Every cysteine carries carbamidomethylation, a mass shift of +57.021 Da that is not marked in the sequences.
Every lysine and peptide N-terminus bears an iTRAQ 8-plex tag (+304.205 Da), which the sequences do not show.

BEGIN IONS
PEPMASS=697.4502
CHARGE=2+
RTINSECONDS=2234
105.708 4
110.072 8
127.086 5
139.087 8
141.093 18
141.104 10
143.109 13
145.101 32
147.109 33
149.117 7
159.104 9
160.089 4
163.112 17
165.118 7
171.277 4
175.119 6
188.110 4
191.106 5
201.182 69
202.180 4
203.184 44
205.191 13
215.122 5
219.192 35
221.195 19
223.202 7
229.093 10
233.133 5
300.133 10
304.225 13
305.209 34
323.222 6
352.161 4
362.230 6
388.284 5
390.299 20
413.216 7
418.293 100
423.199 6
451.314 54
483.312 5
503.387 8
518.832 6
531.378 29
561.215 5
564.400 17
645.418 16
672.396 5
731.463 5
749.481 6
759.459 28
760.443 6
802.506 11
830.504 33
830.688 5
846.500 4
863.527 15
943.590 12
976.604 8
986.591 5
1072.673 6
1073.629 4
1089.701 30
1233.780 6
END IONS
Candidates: {"LINNAIK": "tentative", "LLNNAIK": "tentative"}
The sequence fits with Ile and with Leu.
Peak assignments (first sequence): whole tag (305.209), a1 (390.299), internal-INNA (413.216), b1 (418.293), y1 (451.314), a2 (503.387), b2 (531.378), y2 (564.400), b3 (645.418), y4-18 (731.463), y4 (749.481), b4 (759.459), a5 (802.506), b5 (830.504), y5-17 (846.500), y5 (863.527), b6 (943.590), y6 (976.604)

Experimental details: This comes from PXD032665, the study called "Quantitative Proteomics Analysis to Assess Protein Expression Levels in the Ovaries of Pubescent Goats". Sample origin: Capra hircus. The sample: strain: Anhui white goat; material: ovary; itraq mix: prepubertal and pubertal ovaries. Enzymatic digestion was performed using trypsin. What were the spectra measured on? Q Exactive HF.